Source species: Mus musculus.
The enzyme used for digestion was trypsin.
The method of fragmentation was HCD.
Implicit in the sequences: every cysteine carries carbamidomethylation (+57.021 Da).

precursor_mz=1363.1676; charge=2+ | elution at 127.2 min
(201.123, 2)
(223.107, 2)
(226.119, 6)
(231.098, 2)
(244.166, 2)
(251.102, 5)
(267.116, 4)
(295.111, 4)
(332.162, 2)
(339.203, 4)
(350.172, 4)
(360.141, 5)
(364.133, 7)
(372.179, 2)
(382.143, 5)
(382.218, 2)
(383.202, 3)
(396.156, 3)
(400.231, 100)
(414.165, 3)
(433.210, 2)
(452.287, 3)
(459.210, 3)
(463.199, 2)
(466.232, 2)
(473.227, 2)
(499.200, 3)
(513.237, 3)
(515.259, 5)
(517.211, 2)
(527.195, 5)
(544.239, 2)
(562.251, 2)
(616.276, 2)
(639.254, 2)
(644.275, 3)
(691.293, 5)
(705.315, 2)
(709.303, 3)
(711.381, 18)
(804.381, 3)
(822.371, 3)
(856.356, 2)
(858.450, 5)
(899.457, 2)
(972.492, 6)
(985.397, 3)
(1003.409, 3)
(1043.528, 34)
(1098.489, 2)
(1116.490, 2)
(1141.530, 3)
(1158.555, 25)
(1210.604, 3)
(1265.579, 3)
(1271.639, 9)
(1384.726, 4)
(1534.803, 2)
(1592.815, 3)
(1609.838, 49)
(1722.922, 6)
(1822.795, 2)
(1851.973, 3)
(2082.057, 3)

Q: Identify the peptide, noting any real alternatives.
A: MYSYVTEELPQLIN[+0.9840]ANFPVDPQR (0.99)

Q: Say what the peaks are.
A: y(3) = 400.231; y(14) = 1609.838; y(9) = 1043.528; y(10) = 1158.555; y(6) = 711.381; y(11) = 1271.639; b(3)-H2O = 364.133; y(15) = 1722.922; y(8) = 972.492; internal PQ = 226.119; b(4)-H2O = 527.195; internal TEE = 360.141; y(7) = 858.450; y(4) = 515.259; internal YS = 251.102; b(3) = 382.143; y(12) = 1384.726; internal LPQ = 339.203; b(2) = 295.111; a(2) = 267.116; internal SYV = 350.172; y(3)-NH3 = 383.202; y(18) = 2082.057; b(8)-H2O = 985.397; internal YSYV = 513.237; b(5) = 644.275; y(16) = 1851.973; internal YSY = 414.165; internal LPQL = 452.287; b(8) = 1003.409; y(10)-NH3 = 1141.530; internal YSY-H2O = 396.156; y(14)-NH3 = 1592.815; internal VTEE = 459.210; internal TE = 231.098; b(9) = 1116.490; internal TEEL = 473.227; b(7)-H2O = 856.356; y(3)-H2O = 382.218; internal VT = 201.123; b(9)-H2O = 1098.489; internal EEL = 372.179; internal SYV-H2O = 332.162; internal YS-CO = 223.107

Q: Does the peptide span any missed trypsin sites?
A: Zero.

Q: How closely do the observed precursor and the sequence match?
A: Against the calculated m/z of 1363.1625, the error is +3.7 ppm.

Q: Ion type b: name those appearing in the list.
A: b2, b3, b5, b8 and b9.